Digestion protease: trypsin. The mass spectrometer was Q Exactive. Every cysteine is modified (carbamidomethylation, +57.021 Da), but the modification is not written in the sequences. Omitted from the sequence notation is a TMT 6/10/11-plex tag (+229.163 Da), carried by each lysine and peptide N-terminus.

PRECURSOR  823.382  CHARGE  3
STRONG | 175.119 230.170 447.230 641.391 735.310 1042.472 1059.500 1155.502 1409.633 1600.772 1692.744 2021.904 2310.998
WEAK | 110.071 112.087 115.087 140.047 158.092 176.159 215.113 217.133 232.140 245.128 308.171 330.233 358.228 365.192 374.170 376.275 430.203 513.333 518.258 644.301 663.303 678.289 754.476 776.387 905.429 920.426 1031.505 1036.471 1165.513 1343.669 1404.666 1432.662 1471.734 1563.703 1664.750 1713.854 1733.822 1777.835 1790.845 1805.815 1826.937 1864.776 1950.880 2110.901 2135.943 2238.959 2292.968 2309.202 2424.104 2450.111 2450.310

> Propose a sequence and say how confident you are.
QCCGPARPFEMEITDNTGR
Estimated confidence: secure, 99%

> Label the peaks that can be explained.
447.23 (y4), 2021.90 (b15), 230.17 (tag ion), 1692.74 (b12), 1409.63 (y12), 1059.50 (b7), 175.12 (y1), 735.31 (b4), 1042.47 (b7-NH3), 1432.66 (b10), 1805.82 (b13), 1036.47 (y9), 158.09 (y1-NH3), 776.39 (y7), 358.23 (b1), 112.09 (imm(R-NH3)), 2110.90 (y18), 1664.75 (a12), 663.30 (y6), 1031.51 (a7), 330.23 (a1), 374.17 (internal PFE), 217.13 (internal PF-CO), 430.20 (y4-NH3), 2135.94 (b16), 518.26 (b2), 678.29 (b3), 905.43 (y8), 1563.70 (b11), 1165.51 (y10), 215.11 (y2-NH3), 1950.88 (y17), 1777.84 (a13), 245.13 (internal PF), 1790.85 (y16), 232.14 (y2), 1733.82 (y15), 1404.67 (a10)